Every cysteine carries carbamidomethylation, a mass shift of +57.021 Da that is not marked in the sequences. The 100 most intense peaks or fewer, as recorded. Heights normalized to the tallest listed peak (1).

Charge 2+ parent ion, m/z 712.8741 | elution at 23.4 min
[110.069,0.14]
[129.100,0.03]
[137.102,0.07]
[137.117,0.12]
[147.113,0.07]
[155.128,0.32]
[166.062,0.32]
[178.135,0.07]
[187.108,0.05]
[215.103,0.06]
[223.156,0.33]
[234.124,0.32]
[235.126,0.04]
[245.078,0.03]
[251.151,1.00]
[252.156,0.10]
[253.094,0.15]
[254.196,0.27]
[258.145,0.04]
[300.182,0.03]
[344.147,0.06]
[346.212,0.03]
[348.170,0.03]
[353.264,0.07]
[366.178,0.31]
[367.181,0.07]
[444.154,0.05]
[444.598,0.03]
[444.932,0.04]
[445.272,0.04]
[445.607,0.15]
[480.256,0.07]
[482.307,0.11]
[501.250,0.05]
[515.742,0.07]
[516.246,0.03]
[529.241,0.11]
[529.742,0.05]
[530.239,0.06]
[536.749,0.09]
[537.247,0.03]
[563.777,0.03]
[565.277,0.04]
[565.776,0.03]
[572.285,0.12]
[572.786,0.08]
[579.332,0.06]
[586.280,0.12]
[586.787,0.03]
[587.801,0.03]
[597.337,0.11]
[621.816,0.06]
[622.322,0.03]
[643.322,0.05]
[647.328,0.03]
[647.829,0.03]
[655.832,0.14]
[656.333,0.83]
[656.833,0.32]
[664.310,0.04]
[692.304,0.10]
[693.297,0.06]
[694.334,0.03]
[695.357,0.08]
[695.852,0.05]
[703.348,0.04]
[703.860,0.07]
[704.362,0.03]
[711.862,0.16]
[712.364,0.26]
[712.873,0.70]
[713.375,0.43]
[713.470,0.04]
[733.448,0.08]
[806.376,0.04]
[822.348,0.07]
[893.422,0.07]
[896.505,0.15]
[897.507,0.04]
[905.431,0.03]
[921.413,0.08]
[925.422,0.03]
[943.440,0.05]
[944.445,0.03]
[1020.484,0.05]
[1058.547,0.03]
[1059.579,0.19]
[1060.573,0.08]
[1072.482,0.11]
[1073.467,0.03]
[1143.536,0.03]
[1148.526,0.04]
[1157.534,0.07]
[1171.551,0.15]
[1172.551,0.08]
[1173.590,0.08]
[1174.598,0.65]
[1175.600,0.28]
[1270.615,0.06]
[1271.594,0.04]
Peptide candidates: {"LHDYYK(+8.01)DEVVK(+8.01)": "very strong, 99%"}
Modified residues: a heavy SILAC label on K6 and a heavy SILAC label on K11; Elemental formula: C53[13C]12H97N11[15N]4O20; Theoretical neutral mass: 1423.7318 Da; Precursor error: +1.3 ppm; Backbone bonds with an ion: 10 of 10; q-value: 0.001; From protein: Large ribosomal subunit protein uL5 (rplE, P62401); Protein positions: 4-14; Protein's organism: Escherichia coli; Precursor neutral mass: 1423.734 Da; Order not shown by the fragments: none
Matched peaks: 110.069 (imm(H)), 137.117 (y1-H2O), 155.128 (y1), 223.156 (a2), 245.078 (DE internal), 251.151 (b2), 252.156 (b2 M+1), 253.094 (HD internal), 254.196 (y2), 300.182 (YK(+8.01) internal), 344.147 (DEV internal), 348.170 (b3-H2O), 353.264 (y3), 366.178 (b3), 367.181 (b3 M+1), 480.256 (K(+8.01)DEV internal), 482.307 (y4), 501.250 (a4), 529.241 (b4), 530.239 (b4 M+1), 536.749 (b8^2), 537.247 (b8^2 M+1), 579.332 (y5-H2O), 586.280 (b9^2), 586.787 (b9^2 M+1), 587.801 (y9^2), 597.337 (y5), 647.328 (y10-H2O^2), 647.829 (y10-H2O^2 M+1), 656.333 (y10^2), 656.833 (y10^2 M+1), 664.310 (a5), 692.304 (b5), 693.297 (b5 M+1), 703.860 (p-H2O^2), 704.362 (p-H2O^2 M+1), 712.873 (p^2), 713.375 (p^2 M+1), 733.448 (y6), 896.505 (y7), 897.507 (y7 M+1), 925.422 (b7-H2O), 943.440 (b7), 944.445 (b7 M+1), 1059.579 (y8), 1060.573 (y8 M+1), 1072.482 (b8), 1171.551 (b9), 1172.551 (b9 M+1), 1174.598 (y9), 1175.600 (y9 M+1), 1270.615 (b10)

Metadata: The sample was obtained from Escherichia coli. Protease: trypsin. These are HCD spectra acquired on LTQ Orbitrap Elite.